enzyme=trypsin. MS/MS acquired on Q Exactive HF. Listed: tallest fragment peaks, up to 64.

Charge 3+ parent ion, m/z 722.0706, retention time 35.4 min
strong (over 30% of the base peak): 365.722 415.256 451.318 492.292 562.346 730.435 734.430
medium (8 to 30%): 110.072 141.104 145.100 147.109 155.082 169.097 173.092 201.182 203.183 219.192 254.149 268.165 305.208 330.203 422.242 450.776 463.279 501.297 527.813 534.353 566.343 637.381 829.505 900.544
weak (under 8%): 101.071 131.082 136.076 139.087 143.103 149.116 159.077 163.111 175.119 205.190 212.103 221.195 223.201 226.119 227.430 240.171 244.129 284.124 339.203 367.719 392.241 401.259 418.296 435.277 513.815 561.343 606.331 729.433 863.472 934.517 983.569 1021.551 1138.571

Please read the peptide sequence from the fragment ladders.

The precursor m/z of 722.0706 at charge 3+ translates to a neutral mass of 2163.190 Da.

The y series is read from the C-terminus and starts from water plus a proton (19.018):
y1 451.318: +432.300 = K(+304.21)
y2 566.343: +115.025 = D
y3 637.381: +71.038 = A
y4 734.430: +97.049 = P
y5 863.472: +129.042 = E
y6 934.517: +71.045 = A
y7 1021.551: +87.034 = S
From: last y ion; to: whole peptide (MH+); difference: 1142.65 = a gap (residues unknown)

From the N-terminus, the b series, with one proton (1.007) as its origin:
b1 392.241: +391.234 = S with the terminal +304.21
b2 463.279: +71.038 = A
b3 562.346: +99.067 = V
b5 730.435: +168.089 = a gap (could be A + P, in either order)
b6 829.505: +99.070 = V
b7 900.544: +71.039 = A

Given the precursor mass, the b ion at 900.544 and the y ion at 1021.551 break bonds that are 243.11 apart: a gap (could be G + W, in either order)

Result: (itraq8)-SAV<gap 168.089>VA<gap 243.11>SAEPADK(itraq8), incomplete where a mass is shown.

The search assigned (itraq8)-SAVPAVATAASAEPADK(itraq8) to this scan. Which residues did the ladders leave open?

PA accounts for the 168.089 gap (calc. 168.090).
TAA accounts for the 243.11 gap (calc. 243.122).
Total: 2163.200 Da calculated, 2163.190 Da from the precursor.

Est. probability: 99%
Marked peaks: int AS-CO 131.082; int AT-H2O 155.082; int AS 159.077; int PA 169.097; int AT 173.092; int ATA-H2O 226.119; int ATA 244.129; int AVP 268.165; int PAD 284.124; int AVPA 339.203; y4^2+ 367.719; b1 392.241; y1 451.318; b2 463.279; a3 534.353; b3 562.346; y2 566.343; y3 637.381; b5 730.435; y4 734.430; b6 829.505; y5 863.472; b7 900.544; y6 934.517; b8-H2O 983.569; y7 1021.551